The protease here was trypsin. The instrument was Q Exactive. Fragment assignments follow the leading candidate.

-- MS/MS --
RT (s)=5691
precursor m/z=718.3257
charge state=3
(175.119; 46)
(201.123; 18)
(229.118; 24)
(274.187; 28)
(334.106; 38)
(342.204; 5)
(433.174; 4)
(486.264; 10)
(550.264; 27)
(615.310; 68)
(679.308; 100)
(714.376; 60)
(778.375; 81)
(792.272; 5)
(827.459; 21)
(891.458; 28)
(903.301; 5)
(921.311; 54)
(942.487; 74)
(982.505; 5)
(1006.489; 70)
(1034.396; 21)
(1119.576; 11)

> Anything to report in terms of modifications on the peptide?
Yes. Reportable: oxidation on M15.

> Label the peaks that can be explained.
[(175.119, "y1"), (274.187, "y2"), (550.264, "y4"), (679.308, "y5"), (778.375, "y6"), (891.458, "y7"), (1006.489, "y8"), (1119.576, "y9"), (334.106, "b3"), (433.174, "b4"), (792.272, "b7"), (921.311, "b8"), (1034.396, "b9"), (486.264, "y4-CH4SO"), (615.310, "y5-CH4SO"), (714.376, "y6-CH4SO"), (827.459, "y7-CH4SO"), (942.487, "y8-CH4SO"), (903.301, "b8-H2O"), (201.123, "LD-CO internal"), (229.118, "LD internal"), (342.204, "LLD internal")]

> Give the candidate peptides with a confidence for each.
1) SDMVDDEELLDLVEM[Oxidation]EVR (99%)

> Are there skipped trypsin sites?
Missed cleavages: none.

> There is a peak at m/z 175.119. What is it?
The ion y1 accounts for m/z 175.119: the last residue (R), charge 1+.

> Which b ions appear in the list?
b3, b4, b7, b8 and b9.

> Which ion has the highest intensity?
The ion y5 gives the peak at m/z 679.308; it corresponds to the last 5 residues (EMEVR), charge 1+.